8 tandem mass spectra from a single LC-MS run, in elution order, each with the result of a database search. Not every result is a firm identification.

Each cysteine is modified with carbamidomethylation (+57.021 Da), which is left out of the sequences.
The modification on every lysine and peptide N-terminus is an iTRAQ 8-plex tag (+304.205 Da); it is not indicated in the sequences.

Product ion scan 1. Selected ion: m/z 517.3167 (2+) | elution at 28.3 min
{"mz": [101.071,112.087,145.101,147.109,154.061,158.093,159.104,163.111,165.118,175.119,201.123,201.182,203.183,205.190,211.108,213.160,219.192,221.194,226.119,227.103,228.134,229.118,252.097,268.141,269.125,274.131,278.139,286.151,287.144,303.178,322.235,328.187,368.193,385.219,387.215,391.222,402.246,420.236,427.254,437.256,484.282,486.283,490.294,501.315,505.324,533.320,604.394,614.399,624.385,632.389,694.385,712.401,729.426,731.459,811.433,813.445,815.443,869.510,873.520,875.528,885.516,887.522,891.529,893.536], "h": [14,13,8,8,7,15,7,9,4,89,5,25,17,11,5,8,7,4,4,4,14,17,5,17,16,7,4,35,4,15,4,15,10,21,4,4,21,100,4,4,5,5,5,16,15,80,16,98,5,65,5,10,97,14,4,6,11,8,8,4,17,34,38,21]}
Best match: unassigned
Neutral mass: 1032.619 Da

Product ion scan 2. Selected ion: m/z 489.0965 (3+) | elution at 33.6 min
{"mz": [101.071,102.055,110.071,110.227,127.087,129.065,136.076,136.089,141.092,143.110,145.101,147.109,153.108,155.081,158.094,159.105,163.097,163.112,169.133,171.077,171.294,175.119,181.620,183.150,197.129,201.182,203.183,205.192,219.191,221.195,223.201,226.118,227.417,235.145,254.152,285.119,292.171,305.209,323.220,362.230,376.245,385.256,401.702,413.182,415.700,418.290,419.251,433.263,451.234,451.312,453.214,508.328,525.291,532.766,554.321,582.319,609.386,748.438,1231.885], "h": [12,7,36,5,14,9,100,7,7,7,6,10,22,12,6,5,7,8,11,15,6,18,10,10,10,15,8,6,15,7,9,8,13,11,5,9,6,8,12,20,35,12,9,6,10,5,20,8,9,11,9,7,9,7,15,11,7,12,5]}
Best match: unassigned
Neutral mass: 1464.268 Da

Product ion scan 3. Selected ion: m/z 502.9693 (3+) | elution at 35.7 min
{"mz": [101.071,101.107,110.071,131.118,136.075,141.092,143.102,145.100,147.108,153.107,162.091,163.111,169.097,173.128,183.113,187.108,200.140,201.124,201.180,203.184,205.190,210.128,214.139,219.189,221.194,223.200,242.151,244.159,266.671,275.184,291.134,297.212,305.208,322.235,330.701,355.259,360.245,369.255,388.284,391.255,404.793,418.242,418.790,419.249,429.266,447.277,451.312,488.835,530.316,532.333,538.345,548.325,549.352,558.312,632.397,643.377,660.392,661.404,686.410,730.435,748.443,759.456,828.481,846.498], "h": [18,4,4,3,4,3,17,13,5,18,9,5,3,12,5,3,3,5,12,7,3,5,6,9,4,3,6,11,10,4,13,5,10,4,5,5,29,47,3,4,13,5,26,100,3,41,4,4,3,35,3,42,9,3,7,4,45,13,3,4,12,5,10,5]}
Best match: no confident match
Neutral mass: 1505.886 Da

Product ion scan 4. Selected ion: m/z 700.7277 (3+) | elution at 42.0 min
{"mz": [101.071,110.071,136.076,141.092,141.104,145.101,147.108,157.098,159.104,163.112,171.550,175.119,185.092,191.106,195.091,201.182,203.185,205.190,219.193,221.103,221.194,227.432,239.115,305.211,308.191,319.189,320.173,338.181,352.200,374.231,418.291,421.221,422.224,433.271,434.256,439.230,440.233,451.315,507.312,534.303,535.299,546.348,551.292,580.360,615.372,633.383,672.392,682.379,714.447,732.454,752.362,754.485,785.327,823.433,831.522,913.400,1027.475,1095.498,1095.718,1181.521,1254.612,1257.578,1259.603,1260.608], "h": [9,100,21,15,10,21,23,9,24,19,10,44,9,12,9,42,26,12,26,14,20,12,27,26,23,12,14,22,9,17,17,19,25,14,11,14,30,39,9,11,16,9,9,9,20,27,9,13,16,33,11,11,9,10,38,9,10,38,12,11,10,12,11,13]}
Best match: QLSVVVPSYNEEK
P(correct): 0.90
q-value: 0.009
Neutral mass: 2099.161 Da
Peak annotations: imm Q at 101.07 | imm Y at 136.08 | cleaved tag at 305.21 | b1 at 433.27 | y1 at 451.32 | b2 at 546.35 | y2 at 580.36 | b3-H2O at 615.37 | b3 at 633.38 | b4-H2O at 714.45 | b4 at 732.45 | y4 at 823.43 | b5 at 831.52

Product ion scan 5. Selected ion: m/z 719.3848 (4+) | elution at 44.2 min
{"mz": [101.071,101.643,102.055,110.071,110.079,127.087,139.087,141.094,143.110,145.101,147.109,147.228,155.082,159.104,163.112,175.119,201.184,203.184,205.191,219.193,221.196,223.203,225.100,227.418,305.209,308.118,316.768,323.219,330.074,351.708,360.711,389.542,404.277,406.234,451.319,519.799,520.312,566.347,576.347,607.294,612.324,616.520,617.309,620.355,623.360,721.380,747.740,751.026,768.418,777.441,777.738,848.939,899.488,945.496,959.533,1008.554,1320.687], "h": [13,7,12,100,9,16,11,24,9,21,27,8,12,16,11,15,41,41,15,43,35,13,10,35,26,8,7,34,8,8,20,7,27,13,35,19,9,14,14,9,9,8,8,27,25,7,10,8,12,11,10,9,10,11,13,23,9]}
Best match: no reliable match
Neutral mass: 2873.510 Da

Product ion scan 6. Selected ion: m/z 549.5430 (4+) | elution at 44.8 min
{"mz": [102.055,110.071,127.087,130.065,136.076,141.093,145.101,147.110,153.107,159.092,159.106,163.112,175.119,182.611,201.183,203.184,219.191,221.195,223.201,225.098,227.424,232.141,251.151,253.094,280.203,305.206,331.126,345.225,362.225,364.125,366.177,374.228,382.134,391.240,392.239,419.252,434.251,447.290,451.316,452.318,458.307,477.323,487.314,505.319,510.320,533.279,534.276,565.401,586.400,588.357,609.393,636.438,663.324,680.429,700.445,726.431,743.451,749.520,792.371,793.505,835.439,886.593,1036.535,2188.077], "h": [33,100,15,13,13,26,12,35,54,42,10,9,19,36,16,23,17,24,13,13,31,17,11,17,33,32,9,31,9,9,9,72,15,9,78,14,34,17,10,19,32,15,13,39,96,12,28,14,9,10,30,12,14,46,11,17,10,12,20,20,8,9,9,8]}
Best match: unknown
Neutral mass: 2194.143 Da

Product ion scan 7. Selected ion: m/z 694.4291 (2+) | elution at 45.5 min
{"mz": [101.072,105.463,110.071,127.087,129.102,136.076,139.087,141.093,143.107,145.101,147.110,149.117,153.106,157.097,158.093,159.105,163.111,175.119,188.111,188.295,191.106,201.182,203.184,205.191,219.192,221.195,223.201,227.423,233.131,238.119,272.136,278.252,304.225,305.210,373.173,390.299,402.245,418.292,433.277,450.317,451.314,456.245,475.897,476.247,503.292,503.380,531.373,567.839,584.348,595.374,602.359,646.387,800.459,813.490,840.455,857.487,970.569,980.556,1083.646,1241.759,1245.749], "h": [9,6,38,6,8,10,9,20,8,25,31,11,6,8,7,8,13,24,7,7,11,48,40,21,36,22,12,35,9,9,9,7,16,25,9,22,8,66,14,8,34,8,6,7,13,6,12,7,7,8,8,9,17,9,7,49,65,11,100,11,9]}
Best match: LLGPTVTLGGR
P(correct): 0.95
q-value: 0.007
Neutral mass: 1386.844 Da
Peak annotations: y1-NH3 at 158.09 | y1 at 175.12 | y3-NH3 at 272.14 | cleaved tag at 305.21 | a1 at 390.30 | y4 at 402.25 | b1 at 418.29 | y5 at 503.29 | a2 at 503.38 | b2 at 531.37 | y6-H2O at 584.35 | y6 at 602.36 | y8 at 800.46 | y9-NH3 at 840.46 | y9 at 857.49 | y10 at 970.57

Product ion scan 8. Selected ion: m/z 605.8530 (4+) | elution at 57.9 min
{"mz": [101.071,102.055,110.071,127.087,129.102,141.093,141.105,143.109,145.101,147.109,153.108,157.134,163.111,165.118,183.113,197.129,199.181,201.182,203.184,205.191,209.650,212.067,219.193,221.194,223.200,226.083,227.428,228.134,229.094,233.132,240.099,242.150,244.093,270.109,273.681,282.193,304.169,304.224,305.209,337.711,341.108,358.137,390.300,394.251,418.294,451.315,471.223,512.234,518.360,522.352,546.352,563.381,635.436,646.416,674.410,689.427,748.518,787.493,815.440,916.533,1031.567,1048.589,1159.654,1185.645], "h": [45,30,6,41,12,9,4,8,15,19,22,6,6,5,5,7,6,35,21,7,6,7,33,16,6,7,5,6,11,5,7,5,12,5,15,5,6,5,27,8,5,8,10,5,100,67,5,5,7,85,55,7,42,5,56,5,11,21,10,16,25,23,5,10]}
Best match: no confident match
Neutral mass: 2419.383 Da

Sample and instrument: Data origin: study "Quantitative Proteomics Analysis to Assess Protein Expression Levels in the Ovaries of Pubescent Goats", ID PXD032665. Organism(s): Capra hircus. The sample: strain: Anhui white goat; material: ovary; itraq mix: prepubertal and pubertal ovaries. Proteins were subjected to digestion with trypsin. The mass spectrometer was Q Exactive HF.